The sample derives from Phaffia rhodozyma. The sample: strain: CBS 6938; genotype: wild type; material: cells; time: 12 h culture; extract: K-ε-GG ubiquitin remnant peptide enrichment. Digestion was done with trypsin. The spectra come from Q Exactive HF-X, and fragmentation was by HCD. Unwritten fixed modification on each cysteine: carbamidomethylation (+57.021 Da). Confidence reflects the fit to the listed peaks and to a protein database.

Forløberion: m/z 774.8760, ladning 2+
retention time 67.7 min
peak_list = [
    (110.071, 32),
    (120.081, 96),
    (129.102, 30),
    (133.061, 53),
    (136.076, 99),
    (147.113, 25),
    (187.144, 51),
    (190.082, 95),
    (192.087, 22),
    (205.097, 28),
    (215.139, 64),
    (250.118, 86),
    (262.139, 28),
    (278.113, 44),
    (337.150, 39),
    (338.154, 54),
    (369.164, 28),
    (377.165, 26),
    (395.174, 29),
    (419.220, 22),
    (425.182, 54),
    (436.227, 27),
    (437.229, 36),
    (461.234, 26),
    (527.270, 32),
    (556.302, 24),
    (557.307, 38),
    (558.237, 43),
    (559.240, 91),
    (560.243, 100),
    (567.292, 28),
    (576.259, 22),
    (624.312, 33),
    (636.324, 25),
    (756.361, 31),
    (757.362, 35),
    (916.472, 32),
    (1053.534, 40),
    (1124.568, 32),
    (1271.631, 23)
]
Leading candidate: NYFAHNLLDQADK [secure]
Formula: C69H101N19O22 | Matched intensity: 49% | From protein: 26S proteasome regulatory complex, subunit RPN3/PSMD3 (A0A0F7SJM0) | Species: Phaffia rhodozyma | Order taken from the database: N1-Y2, N6-L8, Q10-A11
Annotated peaks:
  136.076 immonium Y
  120.081 immonium F
  559.240 y5-NH3
  250.118 a2
  425.182 b3
  278.113 b2
  1053.534 y9
  110.071 immonium H
  916.472 y8
  527.270 y9++
  1124.568 y10
  129.102 y1-H2O
  262.139 y2
  436.227 int. AHNL
  461.234 y4
  636.324 y11++
  147.113 y1
  1271.631 y11
  576.259 y5